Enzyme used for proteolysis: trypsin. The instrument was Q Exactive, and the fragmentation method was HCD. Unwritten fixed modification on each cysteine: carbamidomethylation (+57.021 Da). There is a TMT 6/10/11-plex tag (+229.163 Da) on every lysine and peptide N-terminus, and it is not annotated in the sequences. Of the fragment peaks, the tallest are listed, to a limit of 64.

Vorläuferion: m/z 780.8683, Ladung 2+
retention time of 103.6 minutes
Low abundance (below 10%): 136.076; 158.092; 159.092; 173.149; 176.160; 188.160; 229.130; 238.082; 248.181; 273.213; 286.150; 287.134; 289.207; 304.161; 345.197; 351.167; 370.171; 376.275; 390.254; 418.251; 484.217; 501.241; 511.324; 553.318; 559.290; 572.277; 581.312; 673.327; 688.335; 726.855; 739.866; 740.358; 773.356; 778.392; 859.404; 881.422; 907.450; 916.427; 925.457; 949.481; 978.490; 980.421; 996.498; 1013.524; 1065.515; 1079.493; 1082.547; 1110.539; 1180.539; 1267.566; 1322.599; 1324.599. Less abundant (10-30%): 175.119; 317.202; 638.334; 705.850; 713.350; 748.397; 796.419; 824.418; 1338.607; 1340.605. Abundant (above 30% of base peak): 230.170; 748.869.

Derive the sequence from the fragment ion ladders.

At charge 2+, a precursor m/z of 780.8683 gives a neutral mass of 1559.722 Da.

The y-ion series, read from the C-terminus, with a start of 19.018 (water plus a proton):
y1 175.119: +156.101 = R
y2 304.161: +129.042 = E
y? 980.421: +676.260 = a gap that this step does not resolve
From the last y ion to the whole peptide (MH+): 580.31 = a gap that this step does not resolve

The b-ion series, read from the N-terminus, with a start of 1.007 (one proton):
b1 317.202: +316.195 = S with the terminal +229.16
b2 418.251: +101.049 = T
b3 581.312: +163.061 = Y
b4 638.334: +57.022 = G
b5 824.418: +186.084 = W
b6 925.457: +101.039 = T
b7 996.498: +71.041 = A
b8 1110.539: +114.041 = N
From the last b ion to the whole peptide (MH+, less water): 432.18 = a gap that this step does not resolve

Joining the ladders at b 1110.539 and y 304.161: 147.04 = M(+15.99)

The spectrum is assigned to STYGWTANM[+15.9949]ER, calculated mass 1559.724 Da.

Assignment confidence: 99%
Peaks accounted for:
y1: 175.12
y2: 304.16
y8: 980.42
b1: 317.20
b2: 418.25
b3: 581.31
b4: 638.33
b5: 824.42
b6: 925.46
b7: 996.50
b8: 1110.54
y1-NH3: 158.09
y2-H2O: 286.15
y2-NH3: 287.13
y4-CH4SO: 501.24
y5-CH4SO: 572.28
y6-CH4SO: 673.33
y7-CH4SO: 859.40
y8-CH4SO: 916.43
y9-CH4SO: 1079.49
y10-CH4SO: 1180.54
b6-H2O: 907.45
b7-H2O: 978.49
a1: 289.21
a2: 390.25
a3: 553.32
a5: 796.42
a8: 1082.55
precursor-CH4SO++: 748.87
immonium Y: 136.08
immonium W: 159.09
intact tag: 230.17